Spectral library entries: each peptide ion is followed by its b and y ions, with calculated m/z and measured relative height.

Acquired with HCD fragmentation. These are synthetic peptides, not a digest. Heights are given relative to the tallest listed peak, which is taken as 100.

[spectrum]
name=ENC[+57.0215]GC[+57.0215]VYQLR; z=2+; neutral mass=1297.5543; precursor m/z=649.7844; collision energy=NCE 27
175.119: 30% y1,
244.093: 10% b2,
288.203: 25% y2,
416.262: 39% y3,
528.242: 33% y8++,
579.325: 100% y4,
678.393: 41% y5,
838.424: 26% y6,
895.445: 84% y7,
1055.476: 43% y8

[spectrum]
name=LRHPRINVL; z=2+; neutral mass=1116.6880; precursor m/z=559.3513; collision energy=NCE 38
132.102: 19% y1,
270.192: 33% b2,
330.706: 12% b5++,
407.251: 20% b3,
444.270: 18% b7++,
502.809: 100% y8++,
711.451: 70% y6,
848.510: 71% y7

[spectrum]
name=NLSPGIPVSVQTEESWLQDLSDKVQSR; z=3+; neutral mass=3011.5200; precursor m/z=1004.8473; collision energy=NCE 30
175.119: 2% y1,
228.134: 59% b2,
262.151: 4% y2,
309.190: 3% y5++,
315.166: 20% b3,
390.210: 9% y3,
410.220: 1% y7++,
412.219: 1% b4,
466.762: 1% y8++,
469.241: 5% b5,
489.278: 7% y4,
582.325: 13% b6,
588.304: 1% y10++,
617.373: 14% y5,
644.846: 2% y11++,
732.400: 4% y6,
737.886: 1% y12++,
778.446: 2% b8,
781.402: 3% y13++,
819.432: 10% y7,
910.445: 2% y15++,
932.516: 13% y8,
960.969: 5% y16++,
1024.998: 6% y17++,
1047.543: 9% y9,
1074.532: 6% y18++,
1118.048: 17% y19++,
1167.582: 4% y20++,
1175.601: 10% y10,
1216.109: 100% y21++,
1272.651: 3% y22++,
1288.686: 9% y11,
1301.161: 3% y23++,
1349.688: 28% y24++,
1474.765: 3% y12,
1561.797: 4% y13,
1690.839: 1% y14,
1819.882: 1% y15

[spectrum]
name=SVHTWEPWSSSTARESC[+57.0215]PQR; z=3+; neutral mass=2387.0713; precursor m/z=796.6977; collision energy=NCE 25
175.119: 6% y1,
306.150: 16% b5++,
324.167: 44% b3,
425.214: 31% b4,
611.294: 9% b5,
683.312: 6% y12++,
740.336: 15% b6,
776.352: 4% y13++,
824.878: 86% y14++,
889.400: 58% y15++,
982.439: 79% y16++,
1032.963: 100% y17++,
1101.493: 8% y18++

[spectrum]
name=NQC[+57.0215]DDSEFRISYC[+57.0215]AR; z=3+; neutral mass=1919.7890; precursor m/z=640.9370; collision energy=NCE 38
175.119: 25% y1,
243.109: 14% b2,
246.156: 6% y2,
385.187: 1% y6++,
403.139: 2% b3,
406.187: 9% y3,
463.237: 10% y7++,
536.771: 71% y8++,
569.250: 13% y4,
601.293: 15% y9++,
644.809: 100% y10++,
656.282: 36% y5,
702.322: 64% y11++,
759.836: 55% y12++,
769.366: 28% y6,
839.851: 61% y13++,
903.880: 2% y14++

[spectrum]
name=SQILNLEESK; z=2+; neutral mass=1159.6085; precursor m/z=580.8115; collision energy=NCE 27
147.113: 2% y1,
216.098: 100% b2,
234.145: 8% y2,
329.182: 25% b3,
363.187: 7% y3,
416.724: 1% y7++,
442.266: 3% b4,
473.266: 1% y8++,
492.230: 10% y4,
537.295: 1% y9++,
556.309: 1% b5,
605.314: 10% y5,
669.393: 1% b6,
719.357: 39% y6,
832.441: 76% y7,
945.525: 84% y8

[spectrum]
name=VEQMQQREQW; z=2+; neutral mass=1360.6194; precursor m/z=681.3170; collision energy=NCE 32
205.097: 26% y1,
229.118: 62% b2,
333.156: 5% y2,
357.177: 70% b3,
437.712: 1% y6++,
450.721: 2% b7++,
462.198: 1% y3,
488.217: 8% b4,
503.232: 1% y7++,
515.243: 3% b8++,
567.261: 2% y8++,
579.272: 1% b9++,
616.276: 4% b5,
618.299: 44% y4,
744.334: 2% b6,
746.358: 61% y5,
874.417: 91% y6,
900.436: 11% b7,
1005.457: 100% y7,
1029.478: 21% b8,
1133.516: 70% y8,
1157.537: 17% b9,
1262.558: 14% y9

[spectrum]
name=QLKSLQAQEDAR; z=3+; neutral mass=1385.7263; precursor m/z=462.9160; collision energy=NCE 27
175.119: 11% y1,
242.150: 5% b2,
246.156: 100% y2,
285.684: 3% b5++,
309.646: 11% y5++,
345.164: 7% y6++,
349.713: 3% b6++,
361.183: 35% y3,
385.232: 7% b7++,
490.226: 87% y4,
570.361: 20% b5,
573.299: 19% y10++,
618.284: 67% y5,
629.841: 8% y11++,
689.321: 88% y6,
698.420: 5% b6,
769.457: 6% b7,
817.380: 8% y7,
930.464: 2% y8,
1017.496: 5% y9

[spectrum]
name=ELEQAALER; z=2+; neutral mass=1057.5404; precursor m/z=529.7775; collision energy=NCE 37
175.119: 49% y1,
243.134: 27% b2,
244.645: 1% y4++,
280.164: 1% y5++,
304.162: 30% y2,
372.177: 3% b3,
417.246: 43% y3,
488.283: 74% y4,
500.235: 1% b4,
559.320: 100% y5,
571.272: 1% b5,
642.309: 1% b6,
687.378: 59% y6,
816.421: 59% y7,
929.505: 3% y8

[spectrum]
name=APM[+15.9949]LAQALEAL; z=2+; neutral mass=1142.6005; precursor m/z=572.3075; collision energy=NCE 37
132.102: 100% y1,
203.139: 59% y2,
429.217: 38% b4,
500.254: 33% b5,
628.312: 47% b6,
699.349: 97% b7,
812.433: 26% b8,
941.476: 8% b9